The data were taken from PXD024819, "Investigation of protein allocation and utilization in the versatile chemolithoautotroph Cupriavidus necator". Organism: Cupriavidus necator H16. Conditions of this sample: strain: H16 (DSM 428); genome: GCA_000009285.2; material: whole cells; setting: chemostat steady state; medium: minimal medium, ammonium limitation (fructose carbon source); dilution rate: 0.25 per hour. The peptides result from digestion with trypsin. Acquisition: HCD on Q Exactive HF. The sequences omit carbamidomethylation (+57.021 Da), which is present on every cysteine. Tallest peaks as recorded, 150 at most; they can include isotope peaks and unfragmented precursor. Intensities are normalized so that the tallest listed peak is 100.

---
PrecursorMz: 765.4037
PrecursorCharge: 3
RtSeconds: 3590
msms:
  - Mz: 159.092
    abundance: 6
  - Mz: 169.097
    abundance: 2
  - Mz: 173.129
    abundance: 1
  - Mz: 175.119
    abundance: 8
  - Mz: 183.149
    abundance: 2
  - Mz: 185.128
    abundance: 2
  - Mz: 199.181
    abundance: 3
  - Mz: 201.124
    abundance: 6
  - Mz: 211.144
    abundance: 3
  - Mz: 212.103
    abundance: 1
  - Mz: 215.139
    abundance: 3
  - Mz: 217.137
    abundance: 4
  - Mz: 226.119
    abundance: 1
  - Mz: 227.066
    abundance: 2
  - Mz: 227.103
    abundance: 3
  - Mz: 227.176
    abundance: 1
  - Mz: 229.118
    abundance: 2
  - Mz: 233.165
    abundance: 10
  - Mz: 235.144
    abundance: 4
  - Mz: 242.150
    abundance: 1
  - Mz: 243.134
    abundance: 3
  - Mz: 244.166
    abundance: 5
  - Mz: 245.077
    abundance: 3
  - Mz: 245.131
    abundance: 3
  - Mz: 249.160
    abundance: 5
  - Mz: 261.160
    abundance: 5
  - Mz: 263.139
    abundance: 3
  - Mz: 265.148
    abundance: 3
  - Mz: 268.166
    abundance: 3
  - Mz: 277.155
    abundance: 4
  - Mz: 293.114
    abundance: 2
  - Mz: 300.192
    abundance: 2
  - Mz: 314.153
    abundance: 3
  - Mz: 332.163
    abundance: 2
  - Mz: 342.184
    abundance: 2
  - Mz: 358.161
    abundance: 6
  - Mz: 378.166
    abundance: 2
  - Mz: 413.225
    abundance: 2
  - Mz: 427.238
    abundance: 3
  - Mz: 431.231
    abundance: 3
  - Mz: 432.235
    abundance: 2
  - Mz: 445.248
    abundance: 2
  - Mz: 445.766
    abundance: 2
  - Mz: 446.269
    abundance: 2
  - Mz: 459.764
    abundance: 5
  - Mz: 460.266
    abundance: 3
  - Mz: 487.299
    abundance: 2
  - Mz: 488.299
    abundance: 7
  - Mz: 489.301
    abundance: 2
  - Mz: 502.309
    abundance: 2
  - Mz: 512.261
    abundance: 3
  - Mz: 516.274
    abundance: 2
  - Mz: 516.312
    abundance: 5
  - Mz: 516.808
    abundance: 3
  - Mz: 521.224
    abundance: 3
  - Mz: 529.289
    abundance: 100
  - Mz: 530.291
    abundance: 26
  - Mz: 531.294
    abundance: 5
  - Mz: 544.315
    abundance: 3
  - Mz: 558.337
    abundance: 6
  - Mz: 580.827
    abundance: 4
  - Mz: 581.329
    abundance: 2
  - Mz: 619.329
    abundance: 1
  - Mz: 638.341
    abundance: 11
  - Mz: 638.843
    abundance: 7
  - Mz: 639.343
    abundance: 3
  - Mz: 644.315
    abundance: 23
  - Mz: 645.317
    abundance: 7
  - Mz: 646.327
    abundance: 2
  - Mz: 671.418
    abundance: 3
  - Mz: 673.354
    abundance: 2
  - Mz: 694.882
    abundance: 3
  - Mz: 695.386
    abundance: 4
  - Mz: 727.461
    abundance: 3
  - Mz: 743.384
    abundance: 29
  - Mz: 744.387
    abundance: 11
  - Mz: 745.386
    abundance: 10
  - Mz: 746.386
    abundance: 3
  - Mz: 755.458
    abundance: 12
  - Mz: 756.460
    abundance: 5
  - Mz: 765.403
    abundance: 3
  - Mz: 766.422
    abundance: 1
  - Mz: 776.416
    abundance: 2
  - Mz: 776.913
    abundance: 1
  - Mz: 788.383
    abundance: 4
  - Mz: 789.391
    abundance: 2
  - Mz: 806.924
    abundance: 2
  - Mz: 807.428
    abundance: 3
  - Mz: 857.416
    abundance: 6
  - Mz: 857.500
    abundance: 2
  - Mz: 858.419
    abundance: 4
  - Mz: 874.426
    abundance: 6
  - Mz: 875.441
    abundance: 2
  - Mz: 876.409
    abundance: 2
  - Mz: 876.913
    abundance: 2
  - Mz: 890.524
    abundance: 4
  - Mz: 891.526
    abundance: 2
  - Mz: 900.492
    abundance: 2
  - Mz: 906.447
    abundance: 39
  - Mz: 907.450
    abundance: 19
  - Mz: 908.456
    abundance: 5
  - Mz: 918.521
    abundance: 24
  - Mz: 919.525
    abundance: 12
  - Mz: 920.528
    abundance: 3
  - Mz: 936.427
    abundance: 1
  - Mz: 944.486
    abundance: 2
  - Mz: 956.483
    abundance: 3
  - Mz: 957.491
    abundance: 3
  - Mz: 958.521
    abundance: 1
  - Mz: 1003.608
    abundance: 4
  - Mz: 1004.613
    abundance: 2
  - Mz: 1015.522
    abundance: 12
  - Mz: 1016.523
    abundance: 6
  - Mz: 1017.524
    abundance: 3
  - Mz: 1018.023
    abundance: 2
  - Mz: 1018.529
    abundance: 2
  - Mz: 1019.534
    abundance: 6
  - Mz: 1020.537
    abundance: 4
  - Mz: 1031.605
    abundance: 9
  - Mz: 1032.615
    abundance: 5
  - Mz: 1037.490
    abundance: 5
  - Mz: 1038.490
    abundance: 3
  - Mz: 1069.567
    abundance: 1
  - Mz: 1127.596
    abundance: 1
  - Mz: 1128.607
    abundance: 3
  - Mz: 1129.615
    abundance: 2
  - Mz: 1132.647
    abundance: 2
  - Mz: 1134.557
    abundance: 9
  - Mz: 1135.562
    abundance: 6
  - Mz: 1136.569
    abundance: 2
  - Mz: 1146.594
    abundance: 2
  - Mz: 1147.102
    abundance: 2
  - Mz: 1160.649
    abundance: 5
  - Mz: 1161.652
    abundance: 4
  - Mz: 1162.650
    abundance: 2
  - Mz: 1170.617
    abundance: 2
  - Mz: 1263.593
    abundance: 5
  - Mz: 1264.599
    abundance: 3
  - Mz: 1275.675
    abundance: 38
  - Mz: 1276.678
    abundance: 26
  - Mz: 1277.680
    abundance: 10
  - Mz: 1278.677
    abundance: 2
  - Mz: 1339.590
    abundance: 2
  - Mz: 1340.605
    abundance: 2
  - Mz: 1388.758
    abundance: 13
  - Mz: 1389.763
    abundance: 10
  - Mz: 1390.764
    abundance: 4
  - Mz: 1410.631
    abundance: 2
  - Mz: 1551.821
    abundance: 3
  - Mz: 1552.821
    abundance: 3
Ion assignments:
175.119  y(1)
529.289  y(4)
265.148  y(4)++
644.315  y(5)
743.384  y(6)
906.447  y(7)
1019.534  y(8)
1134.557  y(9)
1263.593  y(10)
261.160  b(2)
488.299  b(4)
755.458  b(7)
918.521  b(8)
459.764  b(8)++
1031.605  b(9)
1160.649  b(10)
580.827  b(10)++
1275.675  b(11)
638.341  b(11)++
1388.758  b(12)
694.882  b(12)++
1551.821  b(13)
776.416  b(13)++
512.261  y(4)-NH3
233.165  a(2)
727.461  a(7)
890.524  a(8)
1003.608  a(9)
1132.647  a(10)
765.403  p+++
169.097  internal PA
185.128  internal LA
201.124  internal DL-CO
215.139  internal LE-CO
227.066  internal ED-H2O
229.118  internal DL
235.144  internal YV-CO
243.134  internal LE
245.077  internal ED
249.160  internal LY-CO
263.139  internal YV
268.166  internal PGL
277.155  internal LY
358.161  internal LED
378.166  internal YVD
431.231  internal PGLY
521.224  internal YLED
544.315  internal PGLYL
673.354  internal PGLYLE
159.092  W immonium
460.266  b(8)++ 13C
489.301  b(4) 13C
530.291  y(4) 13C
531.294  y(4) 13C2
581.329  b(10)++ 13C
638.843  b(11)++ 13C
639.343  b(11)++ 13C2
645.317  y(5) 13C
695.386  b(12)++ 13C
744.387  y(6) 13C
745.386  y(6) 13C2
746.386  y(6) 13C3
756.460  b(7) 13C
776.913  b(13)++ 13C
891.526  a(8) 13C
907.450  y(7) 13C
908.456  y(7) 13C2
919.525  b(8) 13C
920.528  b(8) 13C2
1004.613  a(9) 13C
1020.537  y(8) 13C
1032.615  b(9) 13C
1135.562  y(9) 13C
1136.569  y(9) 13C2
1161.652  b(10) 13C
1162.650  b(10) 13C2
1264.599  y(10) 13C
1276.678  b(11) 13C
1277.680  b(11) 13C2
1278.677  b(11) 13C3
1389.763  b(12) 13C
1390.764  b(12) 13C2
1552.821  b(13) 13C
Ranked matches:
1. FLARPGLYLEDLYVDPAWR (0.99)
Elemental formula: C110H160N26O28 | Calculated mass: 2293.1895 Da | Precursor error: -0.1 ppm | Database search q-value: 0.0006 | Organism: Cupriavidus necator | Residues the ladder does not order: F1-L2, A3-R4, P5-L7, P16-W18